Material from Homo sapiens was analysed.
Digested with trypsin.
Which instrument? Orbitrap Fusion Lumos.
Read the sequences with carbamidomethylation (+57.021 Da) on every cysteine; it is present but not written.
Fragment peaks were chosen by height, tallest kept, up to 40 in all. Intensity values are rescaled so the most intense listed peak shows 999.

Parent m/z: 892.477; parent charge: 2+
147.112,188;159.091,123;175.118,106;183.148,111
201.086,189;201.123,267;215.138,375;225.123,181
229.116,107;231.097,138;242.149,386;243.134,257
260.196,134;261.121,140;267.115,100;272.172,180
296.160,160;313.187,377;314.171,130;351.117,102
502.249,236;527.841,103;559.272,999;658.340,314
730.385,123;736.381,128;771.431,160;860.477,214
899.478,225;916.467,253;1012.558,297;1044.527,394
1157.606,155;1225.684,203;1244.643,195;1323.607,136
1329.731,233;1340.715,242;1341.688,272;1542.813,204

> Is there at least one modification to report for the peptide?
No.

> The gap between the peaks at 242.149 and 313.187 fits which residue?
The step is 71.038; alanine (A) has residue mass 71.037 and matches it.

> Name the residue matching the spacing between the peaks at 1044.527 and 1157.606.
Gap of 113.079 observed, consistent with residue mass 113.084 for leucine or isoleucine (L/I).

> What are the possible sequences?
IQALNSLGAGPFSHMIK
Confidence: confident
Lower-ranked matches: none found

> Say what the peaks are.
m/z 147.112: y1
m/z 225.123: b2-NH3
m/z 242.149: b2
m/z 260.196: y2
m/z 296.160: b3-NH3
m/z 313.187: b3
m/z 736.381: y14++
m/z 916.467: y8
m/z 1044.527: y10
m/z 1157.606: y11
m/z 1244.643: y12
m/z 1542.813: y15

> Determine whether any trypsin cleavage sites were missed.
The peptide contains none.

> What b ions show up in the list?
b2 and b3.